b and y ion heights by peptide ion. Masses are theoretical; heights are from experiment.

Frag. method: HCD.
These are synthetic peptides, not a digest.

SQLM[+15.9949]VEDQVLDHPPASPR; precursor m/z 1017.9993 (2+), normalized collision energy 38
[
(175.119 6) y1
(216.098 54) b2
(272.172 13) y2
(329.182 27) b3
(359.204 6) y3
(476.217 12) b4
(527.294 23) y5
(624.346 100) y6
(761.405 88) y7
(876.432 7) y8
(989.516 16) y9
(1088.585 5) y10
(1216.643 6) y11
(1331.670 4) y12
(1460.713 4) y13
]

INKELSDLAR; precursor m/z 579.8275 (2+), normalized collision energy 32
[
(175.119 11) y1
(228.134 17) b2
(246.156 3) y2
(356.229 4) b3
(359.240 24) y3
(466.264 53) y8^2
(474.267 6) y4
(485.272 16) b4
(523.285 48) y9^2
(561.299 39) y5
(598.356 3) b5
(674.383 79) y6
(803.426 100) y7
(931.521 47) y8
(1045.564 10) y9
]

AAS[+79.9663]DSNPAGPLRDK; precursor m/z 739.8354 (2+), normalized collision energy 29
[
(143.081 8) b2
(147.113 13) y1
(262.140 8) y2
(418.241 10) y3
(427.248 11) y8^2
(527.786 27) y10^2
(585.299 24) y11^2
(626.182 5) b6
(628.378 20) y5
(668.798 10) y12^2
(685.399 41) y6
(756.436 10) y7
(853.489 100) y8
(967.532 17) y9
(1054.564 15) y10
(1169.591 13) y11
]

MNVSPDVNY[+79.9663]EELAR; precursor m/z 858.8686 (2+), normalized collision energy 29
[
(175.119 6) y1
(246.091 93) b2
(345.159 37) b3
(359.240 6) y3
(432.191 17) b4
(487.703 1) y7^2
(488.283 5) y4
(537.237 2) y8^2
(617.325 8) y5
(643.277 89) y10^2
(644.271 1) b6
(686.793 31) y11^2
(736.327 1) y12^2
(743.339 2) b7
(860.355 11) y6
(974.398 31) y7
(1073.466 22) y8
(1188.493 18) y9
(1285.546 100) y10
(1372.578 34) y11
(1471.646 5) y12
]

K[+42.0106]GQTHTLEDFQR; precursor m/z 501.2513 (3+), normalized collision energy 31
[
(175.119 21) y1
(225.627 2) y3^2
(228.134 20) b2
(297.653 27) b5^2
(303.178 8) y2
(348.177 35) b6^2
(356.193 10) b3
(404.203 2) y6^2
(450.246 60) y3
(457.241 8) b4
(469.241 7) b8^2
(523.257 23) y8^2
(526.754 8) b9^2
(565.273 57) y4
(573.781 22) y9^2
(594.299 15) b5
(637.810 2) y10^2
(666.321 95) y11^2
(694.315 100) y5
(807.400 71) y6
(908.447 65) y7
(1045.506 13) y8
(1052.501 2) b9
(1146.554 2) y9
]

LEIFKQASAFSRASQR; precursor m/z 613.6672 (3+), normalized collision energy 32
[
(175.119 11) y1
(243.134 60) b2
(356.218 16) b3
(390.210 2) y3
(461.247 2) y4
(503.286 3) b4
(505.262 6) y9^2
(540.781 30) y10^2
(604.810 86) y11^2
(668.858 67) y12^2
(742.392 100) y13^2
(759.440 2) b6
(798.934 54) y14^2
(863.455 13) y15^2
]

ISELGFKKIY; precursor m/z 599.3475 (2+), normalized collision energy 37
[
(182.081 100) y1
(201.123 88) b2
(295.165 28) y2
(330.166 75) b3
(349.715 3) y5^2
(378.226 22) y6^2
(423.260 73) y3
(434.768 45) y7^2
(452.269 12) b8^2
(499.289 7) y8^2
(500.271 3) b5
(542.805 35) y9^2
(551.355 58) y4
(647.340 3) b6
(698.424 13) y5
(755.445 62) y6
(775.435 7) b7
(868.529 35) y7
(903.530 90) b8
(997.572 12) y8
(1016.614 7) b9
(1084.604 33) y9
]

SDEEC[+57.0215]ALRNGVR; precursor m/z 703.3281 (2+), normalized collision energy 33
[
(175.119 28) y1
(203.066 11) b2
(274.187 2) y2
(331.209 12) y3
(332.109 8) b3
(393.241 1) y7^2
(445.252 8) y4
(461.151 4) b4
(473.256 19) y8^2
(537.777 21) y9^2
(601.353 2) y5
(602.299 100) y10^2
(621.182 2) b5
(659.812 2) y11^2
(692.219 3) b6
(805.303 1) b7
(961.404 6) b8
(1074.547 1) y9
(1132.469 4) b10
(1231.537 9) b11
]

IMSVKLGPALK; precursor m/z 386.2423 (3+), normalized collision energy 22
[
(147.113 4) y1
(245.132 7) b2
(260.197 1) y2
(363.747 10) y7^2
(413.281 4) y8^2
(428.287 4) y4
(456.797 100) y9^2
(485.308 10) y5
(522.318 84) y10^2
(559.327 1) b5
(598.392 10) y6
(726.487 7) y7
(897.523 1) b9
]

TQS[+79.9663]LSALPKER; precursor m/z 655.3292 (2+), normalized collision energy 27
[
(175.119 11) y1
(230.114 34) b2
(304.162 4) y2
(397.112 9) b3
(400.735 3) y7^2
(432.257 4) y3
(457.277 4) y8^2
(510.196 1) b4
(529.309 100) y4
(540.776 20) y9^2
(597.228 3) b5
(604.805 1) y10^2
(642.393 28) y5
(668.265 1) b6
(713.430 30) y6
(781.349 4) b7
(800.462 64) y7
(913.547 27) y8
(1080.545 23) y9
(1135.539 3) b10
]

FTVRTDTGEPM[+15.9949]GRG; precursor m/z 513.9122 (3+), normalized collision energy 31
[
(249.123 11) b2
(267.129 100) y5^2
(289.162 10) y3
(360.687 2) b6^2
(411.211 2) b7^2
(436.197 11) y4
(439.722 3) b8^2
(504.293 4) b4
(533.250 100) y5
(596.772 3) y11^2
(646.307 25) y12^2
(662.293 4) y6
(696.830 22) y13^2
(719.314 5) y7
(720.367 17) b6
(821.415 10) b7
(878.437 39) b8
(1007.479 37) b9
]

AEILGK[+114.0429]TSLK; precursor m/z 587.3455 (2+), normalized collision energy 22
[
(147.113 7) y1
(201.087 37) b2
(260.197 3) y2
(314.171 55) b3
(347.229 6) y3
(427.255 20) b4
(430.764 5) y7^2
(448.277 10) y4
(484.277 3) b5
(487.306 59) y8^2
(551.827 6) y9^2
(690.414 9) y5
(726.414 6) b6
(747.436 100) y6
(827.462 4) b7
(860.520 66) y7
(914.494 2) b8
(973.604 25) y8
(1027.578 6) b9
]